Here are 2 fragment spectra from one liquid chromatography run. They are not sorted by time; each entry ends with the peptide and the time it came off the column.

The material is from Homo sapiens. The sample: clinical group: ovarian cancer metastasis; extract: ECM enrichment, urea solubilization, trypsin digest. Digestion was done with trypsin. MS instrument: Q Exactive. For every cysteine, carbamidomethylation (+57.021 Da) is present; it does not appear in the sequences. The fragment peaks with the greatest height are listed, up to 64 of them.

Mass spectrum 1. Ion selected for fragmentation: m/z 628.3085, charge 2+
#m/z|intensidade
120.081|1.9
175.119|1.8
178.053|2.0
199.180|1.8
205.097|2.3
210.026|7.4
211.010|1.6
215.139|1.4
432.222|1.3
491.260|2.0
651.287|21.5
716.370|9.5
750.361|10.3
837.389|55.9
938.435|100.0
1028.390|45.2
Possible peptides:
- FGITSVCQSTR 99%
Marked peaks: 120.081 (immonium F); 175.119 (y1); 205.097 (b2); 215.139 (internal-IT); 491.260 (y4); 651.287 (y5); 750.361 (y6); 837.389 (y7); 938.435 (y8)
RT (min): 57.3

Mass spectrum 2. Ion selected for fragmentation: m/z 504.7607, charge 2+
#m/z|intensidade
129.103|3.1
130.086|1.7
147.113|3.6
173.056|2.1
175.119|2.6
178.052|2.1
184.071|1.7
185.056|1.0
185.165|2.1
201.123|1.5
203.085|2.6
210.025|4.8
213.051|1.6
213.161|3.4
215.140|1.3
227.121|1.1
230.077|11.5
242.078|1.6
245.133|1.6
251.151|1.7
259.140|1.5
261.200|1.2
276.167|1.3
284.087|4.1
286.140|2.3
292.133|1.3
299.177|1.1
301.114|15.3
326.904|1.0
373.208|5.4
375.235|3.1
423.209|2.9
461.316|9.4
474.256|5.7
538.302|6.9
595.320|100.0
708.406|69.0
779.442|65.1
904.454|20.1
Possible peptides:
- NDALGYVTR 99%
Marked peaks: 175.119 (y1); 201.123 (internal-VT); 213.051 (b2-NH3); 230.077 (b2); 259.140 (y2-NH3); 276.167 (y2); 284.087 (b3-NH3); 301.114 (b3); 375.235 (y3); 538.302 (y4); 595.320 (y5); 708.406 (y6); 779.442 (y7)
RT (min): 51.3